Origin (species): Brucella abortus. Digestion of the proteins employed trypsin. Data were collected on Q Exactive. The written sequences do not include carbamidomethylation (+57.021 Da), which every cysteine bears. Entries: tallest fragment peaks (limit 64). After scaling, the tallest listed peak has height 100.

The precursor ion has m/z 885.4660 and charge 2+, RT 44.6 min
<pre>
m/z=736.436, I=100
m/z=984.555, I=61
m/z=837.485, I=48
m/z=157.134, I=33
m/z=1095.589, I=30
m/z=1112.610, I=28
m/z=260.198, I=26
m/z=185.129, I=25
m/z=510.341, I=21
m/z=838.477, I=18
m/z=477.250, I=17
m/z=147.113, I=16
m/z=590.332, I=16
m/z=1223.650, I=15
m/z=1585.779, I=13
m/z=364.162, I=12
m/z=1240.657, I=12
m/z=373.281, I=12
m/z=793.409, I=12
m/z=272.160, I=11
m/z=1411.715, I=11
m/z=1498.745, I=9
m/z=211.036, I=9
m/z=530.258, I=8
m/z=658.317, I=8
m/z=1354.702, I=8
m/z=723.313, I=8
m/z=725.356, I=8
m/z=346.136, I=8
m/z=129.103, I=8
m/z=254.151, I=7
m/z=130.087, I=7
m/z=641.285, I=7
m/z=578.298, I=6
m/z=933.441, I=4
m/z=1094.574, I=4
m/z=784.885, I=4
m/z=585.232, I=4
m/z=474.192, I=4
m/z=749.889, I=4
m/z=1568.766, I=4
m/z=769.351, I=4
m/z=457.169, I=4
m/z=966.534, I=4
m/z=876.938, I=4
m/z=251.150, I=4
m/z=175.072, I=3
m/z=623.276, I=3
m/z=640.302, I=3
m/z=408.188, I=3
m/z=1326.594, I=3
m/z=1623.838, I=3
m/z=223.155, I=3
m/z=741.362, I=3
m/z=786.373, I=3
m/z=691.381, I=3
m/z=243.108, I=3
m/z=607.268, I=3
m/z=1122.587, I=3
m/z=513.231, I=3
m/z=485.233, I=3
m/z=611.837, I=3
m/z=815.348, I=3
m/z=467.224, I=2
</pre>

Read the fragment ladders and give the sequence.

Precursor (2+) at m/z 885.4660: neutral mass 1768.917 Da.

y ladder from the C-terminus, baseline water + proton = 19.018:
y1 147.113: +128.095 = K
y2 260.198: +113.085 = L/I
y3 373.281: +113.083 = L/I
y4 510.341: +137.060 = H
y6 736.436: +226.095 = a gap that could be E + P
y7 837.485: +101.049 = T
y8 984.555: +147.070 = F
y9 1112.610: +128.055 = Q
y10 1240.657: +128.047 = Q
y11 1354.702: +114.045 = N
y ion 1585.779: +231.077 = a gap that could be A + C(+57.02)
Last y -> MH+ (whole peptide): 184.15 = an unread stretch

The b series is read from the N-terminus and starts from a proton (1.007):
b2 185.129: +184.122 = a gap that could be A + L/I
b3 272.160: +87.031 = S
b ion 530.258: +258.098 = perhaps E + E
b ion 658.317: +128.059 = Q
b ion 786.373: +128.056 = Q
b ion 933.441: +147.068 = F

Given the precursor mass, the b ion at 272.160 and the y ion at 1354.702 break bonds that are 144.07 apart: a gap that could be G + S

Sequence with mass gaps: <gap 184.122>S<gap 144.07>NQQFT<gap 226.095>HLLK. L is written for L/I.

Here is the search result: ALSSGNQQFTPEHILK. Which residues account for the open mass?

184.122 Da is AL, whose residues add up to 184.121.
144.07 Da is SG, whose residues add up to 144.053.
226.095 Da is PE, whose residues add up to 226.095.
The whole peptide comes to 1768.911 Da, against 1768.917 measured.

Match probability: 0.99
Peaks accounted for: 736.436 [y6], 984.555 [y8], 837.485 [y7], 157.134 [a2], 1095.589 [y9-NH3], 1112.610 [y9], 260.198 [y2], 185.129 [b2], 510.341 [y4], 477.250 [int(PEHI)], 147.113 [y1], 590.332 [int(PEHIL)], 1223.650 [y10-NH3], 1585.779 [y14], 364.162 [int(PEH)], 1240.657 [y10], 373.281 [y3], 793.409 [y14++], 272.160 [b3], 530.258 [b6], 658.317 [b7], 1354.702 [y11], 346.136 [int(SSGN)], 129.103 [y1-H2O], 254.151 [b3-H2O], 130.087 [y1-NH3], 641.285 [b7-NH3], 933.441 [b9], 784.885 [y14-NH3++], 749.889 [y13++], 1568.766 [y14-NH3], 769.351 [b8-NH3], 966.534 [y8-H2O], 876.938 [prec-NH3++], 251.150 [int(HI)], 175.072 [int(SS)], 640.302 [b7-H2O], 223.155 [int(HI-CO)], 786.373 [b8], 243.108 [int(NQ)], 513.231 [b6-NH3], 611.837 [y10-H2O++]